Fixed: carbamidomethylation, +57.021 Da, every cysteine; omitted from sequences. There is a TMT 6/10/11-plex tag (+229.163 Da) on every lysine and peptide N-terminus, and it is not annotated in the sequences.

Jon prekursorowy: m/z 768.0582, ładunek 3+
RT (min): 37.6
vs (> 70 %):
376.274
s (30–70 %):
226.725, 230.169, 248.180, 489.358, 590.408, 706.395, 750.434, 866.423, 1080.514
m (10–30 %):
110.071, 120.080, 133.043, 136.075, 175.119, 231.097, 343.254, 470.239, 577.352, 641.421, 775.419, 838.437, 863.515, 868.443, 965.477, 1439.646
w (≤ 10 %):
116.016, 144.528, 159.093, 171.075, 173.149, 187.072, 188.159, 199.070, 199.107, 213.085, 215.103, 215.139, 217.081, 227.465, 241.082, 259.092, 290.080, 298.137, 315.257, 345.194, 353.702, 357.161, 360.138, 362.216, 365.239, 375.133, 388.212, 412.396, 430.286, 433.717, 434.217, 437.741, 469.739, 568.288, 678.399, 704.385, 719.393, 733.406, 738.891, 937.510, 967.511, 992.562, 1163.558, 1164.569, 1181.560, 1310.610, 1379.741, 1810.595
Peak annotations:
y1 +K	376.27
y2 +I	489.36
y3 +T	590.41
y4 +C	750.43
y5 +I	863.52
y6 +E	992.56
b1 +L	343.25
b2 +S	430.29
b3 +F	577.35
b4 +E	706.40
b5 +C	866.42
b6 +V	965.48
b7 +D	1080.51
b8 +T	1181.56
b9 +E	1310.61
b10 +E	1439.65
y4-NH3	733.41
b8-H2O	1163.56
a1	315.26
a4	678.40
a5	838.44
a6	937.51
internal DT-H2O	199.07
internal TE-H2O	213.09
internal VD	215.10
internal TI	215.14
internal DT	217.08
internal TE	231.10
internal EE-H2O	241.08
internal EE	259.09
internal EC	290.08
internal TEE	360.14
internal CVD	375.13
Imm-F	120.08
Imm-C(cam)	133.04
whole tag	230.17
b8-H2O iso1	1164.57
Proposed sequence: LSFECVDTEEICTIK - 99%
Modified residues: only the fixed ones | Chemical formula: C94[13C]8H166N20[15N]2O33S2 | Mass error: -4.8 ppm | Share of listed intensity explained: 68% | Backbone bonds with an ion: 14 of 14 | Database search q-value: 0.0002 | Stretches of unproven order: none

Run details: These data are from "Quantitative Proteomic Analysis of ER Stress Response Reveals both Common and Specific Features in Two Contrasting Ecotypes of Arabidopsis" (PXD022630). The sample was taken from Arabidopsis thaliana. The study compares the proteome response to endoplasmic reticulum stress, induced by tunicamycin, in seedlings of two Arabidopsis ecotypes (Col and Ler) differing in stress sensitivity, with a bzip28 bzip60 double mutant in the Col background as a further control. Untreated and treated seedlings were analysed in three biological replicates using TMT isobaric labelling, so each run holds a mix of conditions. Digestion enzyme: trypsin. Mass spectrometer Q Exactive, fragmentation HCD.